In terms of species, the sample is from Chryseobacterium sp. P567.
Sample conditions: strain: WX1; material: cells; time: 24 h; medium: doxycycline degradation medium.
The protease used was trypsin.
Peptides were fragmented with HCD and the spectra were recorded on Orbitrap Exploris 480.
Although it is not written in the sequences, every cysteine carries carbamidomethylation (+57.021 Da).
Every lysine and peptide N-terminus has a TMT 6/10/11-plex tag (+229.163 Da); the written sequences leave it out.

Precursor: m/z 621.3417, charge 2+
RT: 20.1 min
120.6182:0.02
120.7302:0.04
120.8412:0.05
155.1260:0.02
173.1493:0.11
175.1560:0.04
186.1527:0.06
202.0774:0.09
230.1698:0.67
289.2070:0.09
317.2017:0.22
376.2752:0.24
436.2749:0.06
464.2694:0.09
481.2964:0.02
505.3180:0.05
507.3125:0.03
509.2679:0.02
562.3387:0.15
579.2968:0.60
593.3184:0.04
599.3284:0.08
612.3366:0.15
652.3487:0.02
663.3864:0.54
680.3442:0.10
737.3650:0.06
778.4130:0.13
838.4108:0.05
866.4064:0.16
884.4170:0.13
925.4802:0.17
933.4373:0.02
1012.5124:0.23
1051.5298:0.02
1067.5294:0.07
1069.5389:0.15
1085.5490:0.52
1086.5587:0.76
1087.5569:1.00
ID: SFDTGEK
Match probability: 99%
Runners-up: n/a
Modified residues: only the fixed ones | Theoretical neutral mass: 1240.6705 Da | Error: -1.3 ppm | Matched intensity: 50% | Bond coverage: 6 of 6 | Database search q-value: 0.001 | Cleavage: one end was not made by the enzyme | Residues whose order the peaks leave open: none
Marked peaks: cleaved tag at 230.1698; a1 at 289.2070; b1 at 317.2017; y1 at 376.2752; a2 at 436.2749; b2 at 464.2694; y2 at 505.3180; y3 at 562.3387; b3 at 579.2968; p-H2O^2+ at 612.3366; a4 at 652.3487; y4 at 663.3864; b4 at 680.3442; b5 at 737.3650; y5 at 778.4130; a6 at 838.4108; b6 at 866.4064; y6 at 925.4802